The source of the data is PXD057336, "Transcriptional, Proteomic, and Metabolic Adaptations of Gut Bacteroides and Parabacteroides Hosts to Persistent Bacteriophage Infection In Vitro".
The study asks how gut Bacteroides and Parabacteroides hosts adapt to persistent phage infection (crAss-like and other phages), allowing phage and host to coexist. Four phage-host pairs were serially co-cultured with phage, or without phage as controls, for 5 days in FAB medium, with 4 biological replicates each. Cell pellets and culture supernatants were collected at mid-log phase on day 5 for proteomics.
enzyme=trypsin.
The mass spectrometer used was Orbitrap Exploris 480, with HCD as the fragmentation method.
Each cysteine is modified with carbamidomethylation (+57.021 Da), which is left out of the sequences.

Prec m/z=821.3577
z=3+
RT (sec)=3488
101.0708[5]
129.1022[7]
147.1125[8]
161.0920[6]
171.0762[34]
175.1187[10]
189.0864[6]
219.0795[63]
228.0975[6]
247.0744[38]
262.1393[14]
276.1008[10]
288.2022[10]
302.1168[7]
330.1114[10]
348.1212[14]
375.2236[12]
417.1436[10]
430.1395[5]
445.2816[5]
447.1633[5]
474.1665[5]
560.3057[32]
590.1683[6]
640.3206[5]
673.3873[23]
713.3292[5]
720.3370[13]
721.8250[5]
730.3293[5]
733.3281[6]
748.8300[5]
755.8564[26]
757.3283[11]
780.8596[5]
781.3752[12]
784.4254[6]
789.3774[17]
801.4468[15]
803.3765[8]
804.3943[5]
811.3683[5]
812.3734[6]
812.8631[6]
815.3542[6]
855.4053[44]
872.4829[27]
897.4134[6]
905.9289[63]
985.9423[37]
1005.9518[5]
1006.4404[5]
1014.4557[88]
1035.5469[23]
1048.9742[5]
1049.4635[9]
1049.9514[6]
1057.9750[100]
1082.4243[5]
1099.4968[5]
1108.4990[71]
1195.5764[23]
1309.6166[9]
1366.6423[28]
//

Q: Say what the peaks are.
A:
y1	175.1187
y2	288.2022
y6	781.3752
y10^2	640.3206
y11^2	720.3370
y12^2	755.8564
y14^2	855.4053
y15^2	905.9289
y16^2	985.9423
y17^2	1014.4557
y18^2	1057.9750
y19^2	1108.4990
b2	247.0744
b3	348.1212
y13-NH3^2	811.3683
y15-NH3^2	897.4134
y17-NH3^2	1005.9518
y18-H2O^2	1048.9742
y18-NH3^2	1049.4635
y19-H2O^2	1099.4968
b3-H2O	330.1114
b4-H2O	417.1436
b5-H2O	474.1665
a2	219.0795
p-H2O^3	815.3542
TS-CO internal	161.0920
TS-H2O internal	171.0762
TS internal	189.0864
imm Q	101.0708

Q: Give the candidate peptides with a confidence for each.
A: DMTSGCTAQACNLRDNYSELR - 99%
Likely interfering peptide: GAM[Oxidation]GNCYAQLGQLDK, 2+, precursor 821.37. Ions: y1 147.1125, y2 262.1393, b3 276.1008, y3 375.2236, b5 447.1633, y5 560.3057, y6 673.3873, y7 801.4468, y8 872.4829, y9 1035.5469, y10 1195.5764, y11 1309.6166, y12 1366.6423